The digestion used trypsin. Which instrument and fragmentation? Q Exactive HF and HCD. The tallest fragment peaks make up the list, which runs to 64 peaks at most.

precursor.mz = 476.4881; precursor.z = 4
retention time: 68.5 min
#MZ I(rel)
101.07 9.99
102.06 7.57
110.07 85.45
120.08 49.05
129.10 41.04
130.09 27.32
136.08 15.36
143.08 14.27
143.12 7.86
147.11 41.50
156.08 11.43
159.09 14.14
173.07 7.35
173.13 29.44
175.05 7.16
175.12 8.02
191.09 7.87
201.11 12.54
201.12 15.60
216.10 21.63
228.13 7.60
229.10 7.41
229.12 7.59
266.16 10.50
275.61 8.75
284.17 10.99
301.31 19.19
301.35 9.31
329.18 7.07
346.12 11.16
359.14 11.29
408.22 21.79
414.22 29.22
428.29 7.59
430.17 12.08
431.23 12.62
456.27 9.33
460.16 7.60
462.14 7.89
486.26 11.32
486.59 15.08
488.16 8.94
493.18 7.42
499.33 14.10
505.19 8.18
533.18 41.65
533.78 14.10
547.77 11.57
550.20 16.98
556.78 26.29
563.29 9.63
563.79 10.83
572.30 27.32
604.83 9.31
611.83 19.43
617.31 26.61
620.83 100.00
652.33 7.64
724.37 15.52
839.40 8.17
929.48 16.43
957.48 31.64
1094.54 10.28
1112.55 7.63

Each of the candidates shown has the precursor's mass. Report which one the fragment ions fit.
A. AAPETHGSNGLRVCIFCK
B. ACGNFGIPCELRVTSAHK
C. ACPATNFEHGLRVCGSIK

Answer: B, ACGNFGIPCELRVTSAHK.

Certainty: 99%
What each peak is: immonium E (102.06), immonium H (110.07), immonium F (120.08), y1-18 (129.10), y1-17 (130.09), y1 (147.11), int(VT-28) (173.13), b2 (175.05), int(VT) (201.12), y2-18 (266.16), y2 (284.17), b4 (346.12), y11^3 (414.22), y8^2 (456.27), b5 (493.18), b6-17 (533.18), b6 (550.20), y10-18^2 (563.29), y10-17^2 (563.79), y10^2 (572.30), y11-18^2 (611.83), y11^2 (620.83)